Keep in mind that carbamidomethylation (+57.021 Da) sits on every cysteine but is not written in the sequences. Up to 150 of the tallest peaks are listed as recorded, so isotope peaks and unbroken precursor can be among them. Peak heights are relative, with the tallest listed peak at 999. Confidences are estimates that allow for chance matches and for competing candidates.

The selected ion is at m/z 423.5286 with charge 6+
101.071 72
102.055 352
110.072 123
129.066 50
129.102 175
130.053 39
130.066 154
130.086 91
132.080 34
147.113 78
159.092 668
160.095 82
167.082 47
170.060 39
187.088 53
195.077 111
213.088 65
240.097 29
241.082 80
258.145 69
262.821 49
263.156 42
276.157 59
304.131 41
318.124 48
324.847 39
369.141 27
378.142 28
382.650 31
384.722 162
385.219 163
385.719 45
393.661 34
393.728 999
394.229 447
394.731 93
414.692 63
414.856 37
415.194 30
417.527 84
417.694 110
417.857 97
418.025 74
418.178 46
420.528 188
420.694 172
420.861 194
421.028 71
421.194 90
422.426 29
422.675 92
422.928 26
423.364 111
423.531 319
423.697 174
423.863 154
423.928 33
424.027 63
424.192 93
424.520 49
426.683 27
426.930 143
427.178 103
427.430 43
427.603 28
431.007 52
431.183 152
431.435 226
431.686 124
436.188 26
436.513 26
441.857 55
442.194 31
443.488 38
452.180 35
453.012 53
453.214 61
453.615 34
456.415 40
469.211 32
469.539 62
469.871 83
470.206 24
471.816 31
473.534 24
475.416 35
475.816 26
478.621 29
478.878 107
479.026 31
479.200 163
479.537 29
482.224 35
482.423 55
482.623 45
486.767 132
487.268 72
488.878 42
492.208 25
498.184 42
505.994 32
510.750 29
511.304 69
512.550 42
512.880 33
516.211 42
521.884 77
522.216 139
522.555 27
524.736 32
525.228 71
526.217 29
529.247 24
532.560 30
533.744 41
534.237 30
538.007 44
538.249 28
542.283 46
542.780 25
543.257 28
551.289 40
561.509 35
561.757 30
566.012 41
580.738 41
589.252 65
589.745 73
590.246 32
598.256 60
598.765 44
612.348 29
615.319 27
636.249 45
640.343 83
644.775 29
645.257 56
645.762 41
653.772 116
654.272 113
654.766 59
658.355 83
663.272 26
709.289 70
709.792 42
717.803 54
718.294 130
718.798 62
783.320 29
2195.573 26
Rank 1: [Gln->pyro-Glu]-QEEEHEQREEQEWPRKEEK 90%
Modifications: cyclisation to pyroglutamate on the N-terminus | Molecular formula: C106H158N32O41 | Theoretical neutral mass: 2535.1262 Da | Matched intensity: 57% | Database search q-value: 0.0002
Fragment annotation:
147.113,y1
276.157,y2
393.728,y6++
262.821,y6+++
486.767,y7++
324.847,y7+++
551.289,y8++
615.319,y9++
241.082,b2
589.745,b9++
436.513,b10+++
718.294,b11++
479.200,b11+++
522.216,b12+++
129.102,y1-H2O
130.086,y1-NH3
258.145,y2-H2O
384.722,y6-H2O++
385.219,y6-NH3++
542.283,y8-H2O++
516.211,b8-H2O++
580.738,b9-H2O++
645.257,b10-H2O++
709.289,b11-H2O++
213.088,a2
420.528,precursor-H2O^6
420.694,precursor-NH3^6
423.531,precursor^6
415.194,REE internal
543.257,EQRE internal
640.343,PRKEE internal
101.071,imm(Q)
102.055,imm(E)
110.072,imm(H)
159.092,imm(W)
160.095,imm(W) 13C
263.156,y6+++ 13C
385.719,y6-NH3++ 13C
394.229,y6++ 13C
394.731,y6++ 13C2
420.861,precursor-NH3^6 13C
421.028,precursor-NH3^6 13C2
421.194,precursor-NH3^6 13C3
423.697,precursor^6 13C
423.863,precursor^6 13C2
424.027,precursor^6 13C3
479.537,b11+++ 13C
487.268,y7++ 13C
522.555,b12+++ 13C
542.780,y8-H2O++ 13C
590.246,b9++ 13C
645.762,b10-H2O++ 13C
709.792,b11-H2O++ 13C
718.798,b11++ 13C

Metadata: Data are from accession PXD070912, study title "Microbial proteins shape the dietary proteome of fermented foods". Sample conditions: material: tempeh; extract: SDS lysate, S-Trap tryptic peptides. The digest was prepared with trypsin. Acquired on Orbitrap Exploris 480 with HCD.